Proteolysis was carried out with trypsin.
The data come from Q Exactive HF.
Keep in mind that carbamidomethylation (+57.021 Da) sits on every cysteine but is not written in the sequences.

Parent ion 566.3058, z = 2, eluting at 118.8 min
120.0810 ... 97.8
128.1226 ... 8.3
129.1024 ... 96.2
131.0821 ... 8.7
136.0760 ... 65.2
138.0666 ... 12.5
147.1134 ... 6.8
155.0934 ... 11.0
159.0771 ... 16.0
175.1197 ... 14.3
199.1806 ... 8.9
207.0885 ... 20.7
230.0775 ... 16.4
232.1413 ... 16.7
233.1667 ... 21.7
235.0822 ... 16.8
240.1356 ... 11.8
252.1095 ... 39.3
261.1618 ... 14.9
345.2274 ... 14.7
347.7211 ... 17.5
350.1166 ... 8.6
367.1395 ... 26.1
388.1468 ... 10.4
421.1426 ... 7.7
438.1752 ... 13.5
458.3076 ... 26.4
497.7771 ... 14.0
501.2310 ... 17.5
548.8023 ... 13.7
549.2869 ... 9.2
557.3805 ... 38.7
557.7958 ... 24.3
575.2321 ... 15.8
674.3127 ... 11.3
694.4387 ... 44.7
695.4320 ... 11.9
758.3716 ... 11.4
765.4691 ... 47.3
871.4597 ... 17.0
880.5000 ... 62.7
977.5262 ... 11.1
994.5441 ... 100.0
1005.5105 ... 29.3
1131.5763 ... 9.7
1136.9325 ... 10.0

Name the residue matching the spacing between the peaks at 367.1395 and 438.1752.
Taking the difference yields 71.0357, in agreement with alanine (A), residue mass 71.0371.

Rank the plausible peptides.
{"HNDAHVILGR": "99%"}

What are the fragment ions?
175.1197 = y1, 230.0775 = int ND, 232.1413 = y2, 235.0822 = b2-17, 252.1095 = b2, 345.2274 = y3, 347.7211 = y6^2, 367.1395 = b3, 421.1426 = b4-17, 438.1752 = b4, 458.3076 = y4, 497.7771 = y9^2, 557.3805 = y5, 557.7958 = prec-17^2, 575.2321 = b5, 674.3127 = b6, 694.4387 = y6, 765.4691 = y7, 880.5000 = y8, 977.5262 = y9-17, 994.5441 = y9

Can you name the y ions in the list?
y1, y2, y3, y4, y5, y6, y7, y8 and y9.